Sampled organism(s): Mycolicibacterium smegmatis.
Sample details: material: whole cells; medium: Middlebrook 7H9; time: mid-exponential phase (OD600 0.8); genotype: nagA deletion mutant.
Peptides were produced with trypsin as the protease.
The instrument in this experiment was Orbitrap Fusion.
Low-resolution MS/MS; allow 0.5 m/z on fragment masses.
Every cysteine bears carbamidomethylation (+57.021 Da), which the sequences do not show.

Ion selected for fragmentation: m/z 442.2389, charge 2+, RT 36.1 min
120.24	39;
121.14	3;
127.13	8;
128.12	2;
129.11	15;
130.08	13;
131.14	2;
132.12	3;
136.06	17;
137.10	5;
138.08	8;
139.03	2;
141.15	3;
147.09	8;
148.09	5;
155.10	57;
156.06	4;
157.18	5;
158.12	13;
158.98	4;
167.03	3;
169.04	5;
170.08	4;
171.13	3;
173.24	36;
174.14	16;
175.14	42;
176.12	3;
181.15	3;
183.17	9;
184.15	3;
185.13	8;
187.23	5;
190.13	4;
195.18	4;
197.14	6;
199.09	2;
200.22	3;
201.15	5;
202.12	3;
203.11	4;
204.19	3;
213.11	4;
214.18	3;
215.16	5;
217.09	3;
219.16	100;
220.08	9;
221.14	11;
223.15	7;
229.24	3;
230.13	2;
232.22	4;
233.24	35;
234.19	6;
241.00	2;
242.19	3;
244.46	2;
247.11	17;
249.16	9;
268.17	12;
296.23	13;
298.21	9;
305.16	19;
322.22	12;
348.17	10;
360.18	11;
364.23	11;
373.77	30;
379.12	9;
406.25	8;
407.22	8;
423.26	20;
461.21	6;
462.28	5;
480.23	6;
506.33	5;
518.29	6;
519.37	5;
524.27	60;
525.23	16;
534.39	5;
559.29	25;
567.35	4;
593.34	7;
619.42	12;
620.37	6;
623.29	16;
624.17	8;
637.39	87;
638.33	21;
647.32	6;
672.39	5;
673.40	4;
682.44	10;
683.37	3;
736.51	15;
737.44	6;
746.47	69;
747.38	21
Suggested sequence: M[Oxidation]VLTTFR (confidence 99%)
Matched intensity: 42% | Backbone bonds with an ion: 6 of 6 | Species: Mycolicibacterium smegmatis | Neutral mass: 882.463 Da | Order not fixed by the main ion series: none
What each peak is:
* 175.14 = y1+
* 322.22 = y2+
* 423.26 = y3+
* 524.27 = y4+
* 637.39 = y5+
* 736.51 = y6+
* 247.11 = b2+
* 360.18 = b3+
* 461.21 = b4+
* 157.18 = y1-H2O+
* 158.12 = y1-NH3+
* 305.16 = y2-NH3+
* 406.25 = y3-NH3+
* 506.33 = y4-H2O+
* 619.42 = y5-H2O+
* 219.16 = a2+
* 120.24 = imm(F)
* 525.23 = y4+ isotope
* 638.33 = y5+ isotope
* 737.44 = y6+ isotope